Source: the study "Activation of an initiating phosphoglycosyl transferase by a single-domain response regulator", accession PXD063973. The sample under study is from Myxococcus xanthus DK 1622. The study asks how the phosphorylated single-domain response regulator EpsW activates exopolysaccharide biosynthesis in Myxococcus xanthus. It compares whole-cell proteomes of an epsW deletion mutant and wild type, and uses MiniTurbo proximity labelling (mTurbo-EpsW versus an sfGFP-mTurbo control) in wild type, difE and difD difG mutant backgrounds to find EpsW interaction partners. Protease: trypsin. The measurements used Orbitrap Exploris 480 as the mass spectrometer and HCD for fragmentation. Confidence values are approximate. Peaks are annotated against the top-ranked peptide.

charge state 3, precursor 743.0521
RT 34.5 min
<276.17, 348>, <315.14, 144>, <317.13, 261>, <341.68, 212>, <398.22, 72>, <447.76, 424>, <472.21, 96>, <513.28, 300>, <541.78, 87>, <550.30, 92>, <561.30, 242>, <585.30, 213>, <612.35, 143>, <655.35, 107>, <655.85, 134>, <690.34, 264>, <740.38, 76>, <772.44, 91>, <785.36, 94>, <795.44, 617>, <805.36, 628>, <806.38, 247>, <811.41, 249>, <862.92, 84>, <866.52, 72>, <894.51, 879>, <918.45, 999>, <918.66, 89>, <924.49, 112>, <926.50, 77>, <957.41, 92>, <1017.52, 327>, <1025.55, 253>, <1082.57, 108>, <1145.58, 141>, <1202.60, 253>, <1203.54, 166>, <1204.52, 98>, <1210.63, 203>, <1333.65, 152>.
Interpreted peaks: 918.45 y8; 894.51 b8; 805.36 y7; 795.44 b7; 447.76 b8++; 276.17 y2; 1017.52 y9; 513.28 b9++; 690.34 y6; 317.13 int. MGQ; 1202.60 y11; 1025.55 b9; 561.30 y5; 585.30 b5; 341.68 b6++; 1210.63 b11; 1333.65 y12; 1145.58 y10; 655.85 b12++ isotope; 1082.57 b10; 655.35 b12++; 472.21 b4; 541.78 b10++; 398.22 b7++
Top candidate: AREDLPLVMGQVLDEGLDTR - almost certain
Modifications: none
Chemical formula: C94H159N27O33S
Calculated mass: 2226.1314 Da
Share of listed intensity explained: 79%
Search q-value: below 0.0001
From protein: Glycosyl transferase, group 1 (MXAN_2992, Q1D822)
Species: Myxococcus xanthus